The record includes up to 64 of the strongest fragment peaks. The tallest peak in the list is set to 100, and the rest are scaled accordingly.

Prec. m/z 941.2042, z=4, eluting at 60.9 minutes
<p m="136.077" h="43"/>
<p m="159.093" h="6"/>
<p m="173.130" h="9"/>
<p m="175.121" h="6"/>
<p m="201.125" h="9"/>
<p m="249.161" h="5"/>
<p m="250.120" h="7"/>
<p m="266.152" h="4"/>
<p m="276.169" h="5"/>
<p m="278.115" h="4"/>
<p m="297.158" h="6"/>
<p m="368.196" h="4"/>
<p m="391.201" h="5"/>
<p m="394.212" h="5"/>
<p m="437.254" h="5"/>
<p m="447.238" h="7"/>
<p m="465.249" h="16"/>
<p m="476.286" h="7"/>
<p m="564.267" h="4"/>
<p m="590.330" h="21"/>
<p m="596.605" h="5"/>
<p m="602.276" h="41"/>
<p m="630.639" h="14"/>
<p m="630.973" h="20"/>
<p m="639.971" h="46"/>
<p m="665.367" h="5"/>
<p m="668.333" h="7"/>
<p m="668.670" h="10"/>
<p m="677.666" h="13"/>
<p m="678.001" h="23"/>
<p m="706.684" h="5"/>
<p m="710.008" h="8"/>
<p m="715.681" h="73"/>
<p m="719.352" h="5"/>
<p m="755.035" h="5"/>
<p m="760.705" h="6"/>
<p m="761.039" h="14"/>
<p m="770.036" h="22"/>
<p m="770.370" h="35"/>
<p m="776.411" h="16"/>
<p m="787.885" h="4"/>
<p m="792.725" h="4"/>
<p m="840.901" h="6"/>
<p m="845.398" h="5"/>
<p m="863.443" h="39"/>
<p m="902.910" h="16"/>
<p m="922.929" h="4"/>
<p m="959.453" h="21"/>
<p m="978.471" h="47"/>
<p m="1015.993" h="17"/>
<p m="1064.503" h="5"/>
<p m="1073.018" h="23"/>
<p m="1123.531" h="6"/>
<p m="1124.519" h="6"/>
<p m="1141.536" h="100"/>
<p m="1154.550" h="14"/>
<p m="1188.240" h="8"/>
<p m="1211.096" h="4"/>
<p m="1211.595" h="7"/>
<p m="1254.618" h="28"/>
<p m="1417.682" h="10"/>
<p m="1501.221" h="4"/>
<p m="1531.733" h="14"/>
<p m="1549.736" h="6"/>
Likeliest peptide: LSPPAQAPPPHSNTNQHDDLINYIYDSWNTVTR
Estimated probability: 0.90
Mods: none; Monoisotopic mass: 3760.7870 Da; Explained intensity: 48%; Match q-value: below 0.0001; From protein: Uncharacterized protein LOC113497541 isoform X1 (LOC113497541, A0A7E5VXT7); Taxon: Trichoplusia ni; Observed mass: 3760.788 Da; Order not fixed by the main ion series: L1-S2, P3-A7, P8-D18, D19-I21, T30-V31
Assigned peaks:
imm(Y)	136.08
imm(W)	159.09
a2	173.13
y1	175.12
b2	201.13
int NY-CO	250.12
int PPA	266.15
y2	276.17
int NY	278.12
int PAQ	297.16
int PAQA	368.20
int INY	391.20
int PPAQ	394.21
int PPAQA	465.25
y4	476.29
y5	590.33
b18+++	630.64
b18+++ isotope	630.97
b7	665.37
y6	776.41
y7	863.44
y8	978.47
y9-H2O	1123.53
y9	1141.54
y10	1254.62
y11	1417.68
y12	1531.73

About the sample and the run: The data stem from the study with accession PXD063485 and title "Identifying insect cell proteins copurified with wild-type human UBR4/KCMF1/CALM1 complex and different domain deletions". Organism(s): Trichoplusia ni. Recorded for this sample: strain: High Five cells; material: purified recombinant human UBR4/KCMF1/CALM1 complex with copurified insect proteins; extract: HisTrap affinity and size-exclusion purification. Protease used: trypsin. The spectra come from Orbitrap Exploris 480, and fragmentation was by HCD.